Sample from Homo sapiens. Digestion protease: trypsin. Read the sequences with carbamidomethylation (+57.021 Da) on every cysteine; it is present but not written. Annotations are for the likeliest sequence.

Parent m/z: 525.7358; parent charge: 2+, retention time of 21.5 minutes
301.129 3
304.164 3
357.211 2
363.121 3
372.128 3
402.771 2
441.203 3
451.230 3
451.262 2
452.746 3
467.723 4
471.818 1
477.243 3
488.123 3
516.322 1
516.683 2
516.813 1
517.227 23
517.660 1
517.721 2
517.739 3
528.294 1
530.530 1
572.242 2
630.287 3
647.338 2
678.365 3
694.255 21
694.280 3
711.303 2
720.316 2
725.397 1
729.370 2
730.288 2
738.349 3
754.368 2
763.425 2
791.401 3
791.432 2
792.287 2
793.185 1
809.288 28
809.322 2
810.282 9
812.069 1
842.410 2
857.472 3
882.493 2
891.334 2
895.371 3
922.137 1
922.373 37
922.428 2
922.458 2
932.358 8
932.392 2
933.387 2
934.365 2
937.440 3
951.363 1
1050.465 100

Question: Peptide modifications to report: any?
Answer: Yes, report phosphorylation on Y4.

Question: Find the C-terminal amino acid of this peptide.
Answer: Arginine (R).

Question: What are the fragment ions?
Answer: 304.16 -> y2, 451.23 -> y3, 694.26 -> y4, 809.29 -> y5, 922.37 -> y6, 357.21 -> b3, 730.29 -> b5-17, 517.23 -> precursor-17^2, 1050.47 -> precursor

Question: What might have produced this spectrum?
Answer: KIDY(+79.97)FER
Certainty: 99%
Not ruled out: nothing close

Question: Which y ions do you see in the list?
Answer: y2, y3, y4, y5 and y6.

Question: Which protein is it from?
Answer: Eukaryotic translation initiation factor 3 subunit A (EIF3A, Q14152), residues 694 to 700.